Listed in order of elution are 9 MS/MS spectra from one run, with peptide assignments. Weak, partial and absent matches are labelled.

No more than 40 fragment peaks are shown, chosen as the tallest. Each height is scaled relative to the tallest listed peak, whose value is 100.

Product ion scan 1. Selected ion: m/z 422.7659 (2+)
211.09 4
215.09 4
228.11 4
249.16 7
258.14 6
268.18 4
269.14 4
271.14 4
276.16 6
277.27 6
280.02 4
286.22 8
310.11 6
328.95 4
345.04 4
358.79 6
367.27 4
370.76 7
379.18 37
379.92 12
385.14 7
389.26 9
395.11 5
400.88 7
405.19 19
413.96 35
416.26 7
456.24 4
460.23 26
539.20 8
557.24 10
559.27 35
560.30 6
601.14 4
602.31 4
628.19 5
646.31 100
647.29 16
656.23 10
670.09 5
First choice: K(+70.04)SVATIR
Est. probability: 90%
Fragment ions: 389.26 is y3, 460.23 is y4, 559.27 is y5, 646.31 is y6, 286.22 is b2, 385.14 is b3, 456.24 is b4, 557.24 is b5, 268.18 is b2-18, 367.27 is b3-18, 539.20 is b5-18, 258.14 is a2, 413.96 is precursor-18^2, 560.30 is y5+i, 647.29 is y6+i

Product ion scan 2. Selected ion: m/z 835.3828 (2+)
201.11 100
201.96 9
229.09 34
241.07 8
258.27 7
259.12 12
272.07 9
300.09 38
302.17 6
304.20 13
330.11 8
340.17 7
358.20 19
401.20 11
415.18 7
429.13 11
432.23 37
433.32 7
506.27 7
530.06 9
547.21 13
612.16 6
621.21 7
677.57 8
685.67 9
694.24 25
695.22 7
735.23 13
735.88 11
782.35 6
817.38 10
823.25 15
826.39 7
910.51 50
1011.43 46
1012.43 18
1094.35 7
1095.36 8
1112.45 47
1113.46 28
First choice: AQ(+0.98)VEETTSEFDREK
Est. probability: 98%
Fragment ions: 432.23 is y3, 547.21 is y4, 694.24 is y5, 823.25 is y6, 910.51 is y7, 1011.43 is y8, 506.27 is y8^2, 1112.45 is y9, 621.21 is y10^2, 685.67 is y11^2, 735.23 is y12^2, 201.11 is b2, 300.09 is b3, 429.13 is b4, 259.12 is y2-17, 415.18 is y3-17, 1094.35 is y9-18, 612.16 is y10-18^2, 272.07 is a3, 401.20 is a4, 826.39 is precursor-18^2, 433.32 is y3+i, 695.22 is y5+i, 1012.43 is y8+i, 1113.46 is y9+i

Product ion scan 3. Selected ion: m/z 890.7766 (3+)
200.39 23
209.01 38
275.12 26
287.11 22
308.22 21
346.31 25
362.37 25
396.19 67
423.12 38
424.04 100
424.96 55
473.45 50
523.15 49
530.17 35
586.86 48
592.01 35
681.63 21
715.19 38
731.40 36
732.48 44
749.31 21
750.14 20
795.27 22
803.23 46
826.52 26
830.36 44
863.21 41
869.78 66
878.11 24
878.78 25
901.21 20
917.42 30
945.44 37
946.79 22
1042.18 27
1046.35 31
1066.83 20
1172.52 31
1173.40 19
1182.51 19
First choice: TNAHVHAVDINPAM(+15.99)HEIAQEEAKK isolated at M+1
Est. probability: 98%
Fragment ions: 275.12 is y2, 346.31 is y3, 732.48 is y6, 803.23 is y7, 1182.51 is y10, 592.01 is y10^2, 749.31 is y13^2, 863.21 is y15^2, 795.27 is y21^3, 287.11 is b3, 523.15 is b5, 731.40 is b7, 830.36 is b8, 945.44 is b9, 473.45 is b9^2, 530.17 is b10^2, 1172.52 is b11, 586.86 is b11^2, 424.04 is b4 or b12^3, 1173.40 is b11+i

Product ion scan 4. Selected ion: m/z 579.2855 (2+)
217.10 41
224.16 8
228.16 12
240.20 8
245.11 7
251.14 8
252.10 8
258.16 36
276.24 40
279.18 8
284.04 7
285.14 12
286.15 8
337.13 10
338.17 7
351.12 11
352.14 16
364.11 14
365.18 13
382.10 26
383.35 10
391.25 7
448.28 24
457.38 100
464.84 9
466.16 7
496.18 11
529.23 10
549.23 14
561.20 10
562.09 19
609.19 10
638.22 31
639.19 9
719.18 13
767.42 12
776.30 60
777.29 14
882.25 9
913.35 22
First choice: MIHGGITGDEK
Est. probability: 99%
Fragment ions: 276.24 is y2, 391.25 is y3, 549.23 is y5, 719.18 is y7, 776.30 is y8, 913.35 is y9, 457.38 is y9^2, 245.11 is b2, 382.10 is b3, 496.18 is b5, 609.19 is b6, 767.42 is b8, 882.25 is b9, 364.11 is b3-18, 217.10 is a2, 448.28 is y4 or y9-18^2, 777.29 is y8+i

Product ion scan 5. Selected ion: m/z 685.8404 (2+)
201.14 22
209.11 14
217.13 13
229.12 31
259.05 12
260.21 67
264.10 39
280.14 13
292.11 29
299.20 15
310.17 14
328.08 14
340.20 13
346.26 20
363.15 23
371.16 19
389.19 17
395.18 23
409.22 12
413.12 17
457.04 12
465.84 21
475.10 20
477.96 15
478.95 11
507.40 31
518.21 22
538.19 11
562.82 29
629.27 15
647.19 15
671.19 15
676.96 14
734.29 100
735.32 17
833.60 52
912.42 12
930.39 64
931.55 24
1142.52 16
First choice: LDET(-18.01)PVSEEELK
Est. probability: 55%
Alternatives: LDE(-18.01)TPVSEEELK - 30%
Localization is not certain.
Fragment ions under the best match: 260.21 is y2, 389.19 is y3, 518.21 is y4, 647.19 is y5, 734.29 is y6, 833.60 is y7, 930.39 is y8, 465.84 is y8^2, 507.40 is y9^2, 1142.52 is y10, 229.12 is b2, 538.19 is b5, 371.16 is y3-18, 912.42 is y8-18, 340.20 is b3-18, 201.14 is a2, 413.12 is a4, 629.27 is y5-18 or y11^2, 676.96 is precursor-18^2, 735.32 is y6+i, 931.55 is y8+i

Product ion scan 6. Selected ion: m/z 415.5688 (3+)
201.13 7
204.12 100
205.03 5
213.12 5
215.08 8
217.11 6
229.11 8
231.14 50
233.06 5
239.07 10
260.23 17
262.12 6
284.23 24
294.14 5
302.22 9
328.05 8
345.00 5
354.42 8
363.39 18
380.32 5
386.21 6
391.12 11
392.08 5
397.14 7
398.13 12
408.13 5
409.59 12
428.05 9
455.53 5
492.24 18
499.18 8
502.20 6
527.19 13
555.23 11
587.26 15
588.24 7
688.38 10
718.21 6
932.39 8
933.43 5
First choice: AKLDET(-18.01)LTMLK
Est. probability: 45%
Alternatives: AKLDETLT(-18.01)MLK - 25%; AKLD(-18.01)ETLTMLK - 5%; AKLDE(-18.01)TLTMLK - 5%
Localization is not certain.
Fragment ions under the best match: 260.23 is y2, 391.12 is y3, 492.24 is y4, 688.38 is y6, 932.39 is y8, 215.08 is b4^2, 294.14 is y5-18^2, 428.05 is b4 or b8^2, 587.26 is y10^2 or y5-18, 933.43 is y8+i

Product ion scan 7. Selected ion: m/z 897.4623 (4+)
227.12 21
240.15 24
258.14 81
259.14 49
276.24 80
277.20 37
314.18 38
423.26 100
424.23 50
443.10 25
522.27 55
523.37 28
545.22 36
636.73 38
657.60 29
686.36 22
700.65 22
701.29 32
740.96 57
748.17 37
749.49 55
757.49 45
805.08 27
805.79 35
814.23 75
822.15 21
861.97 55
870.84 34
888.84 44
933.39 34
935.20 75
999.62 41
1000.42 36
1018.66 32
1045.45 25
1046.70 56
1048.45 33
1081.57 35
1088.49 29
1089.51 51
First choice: not identified

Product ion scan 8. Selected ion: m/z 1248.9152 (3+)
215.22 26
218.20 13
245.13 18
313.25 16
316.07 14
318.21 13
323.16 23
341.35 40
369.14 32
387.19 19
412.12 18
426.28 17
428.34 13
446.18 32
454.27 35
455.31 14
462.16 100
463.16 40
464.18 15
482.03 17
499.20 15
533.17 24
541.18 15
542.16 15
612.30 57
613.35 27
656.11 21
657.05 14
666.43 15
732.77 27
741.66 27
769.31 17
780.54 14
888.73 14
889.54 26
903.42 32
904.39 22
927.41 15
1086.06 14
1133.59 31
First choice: DVATIEGEFSYDHEM(+15.99)NLPGYQPTTEPNYLQIR isolated at M+1
Est. probability: 80%
Fragment ions: 903.42 is y7, 1133.59 is y9, 666.43 is y11^2, 215.22 is b2, 387.19 is b4, 732.77 is b13^2, 369.14 is b4-18, 904.39 is y7+i

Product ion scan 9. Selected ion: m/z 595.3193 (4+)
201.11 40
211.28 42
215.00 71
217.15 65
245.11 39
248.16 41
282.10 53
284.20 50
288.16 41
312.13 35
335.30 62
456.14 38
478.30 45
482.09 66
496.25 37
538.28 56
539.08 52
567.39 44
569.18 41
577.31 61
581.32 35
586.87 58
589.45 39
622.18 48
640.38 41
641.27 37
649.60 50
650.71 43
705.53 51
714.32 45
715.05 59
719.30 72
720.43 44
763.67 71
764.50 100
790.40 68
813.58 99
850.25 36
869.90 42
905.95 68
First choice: TLGSPIALVVENNDWK(+70.04)HWTK
Est. probability: 70%
Alternatives: TLGSPIALVVENNDWKHWTK(+70.04) - 10%
Localization is not certain.
Fragment ions under the best match: 248.16 is y2, 714.32 is y10^2, 813.58 is y12^2, 869.90 is y13^2, 905.95 is y14^2, 215.00 is b2, 456.14 is b5, 640.38 is b7

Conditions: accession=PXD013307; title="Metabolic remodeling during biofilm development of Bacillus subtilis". The sample was sourced from Bacillus subtilis subsp. subtilis NCIB 3610 = ATCC 6051 = DSM 10. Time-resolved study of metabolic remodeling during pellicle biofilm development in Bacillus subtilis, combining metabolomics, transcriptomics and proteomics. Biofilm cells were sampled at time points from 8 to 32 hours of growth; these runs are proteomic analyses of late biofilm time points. Recorded for this sample: strain: NCIB 3610; material: pellicle biofilm cells; time: 28 h. Digestion enzyme: trypsin. For these spectra the fragmentation method was HCD. MS2 resolution: low (0.5 m/z tolerance).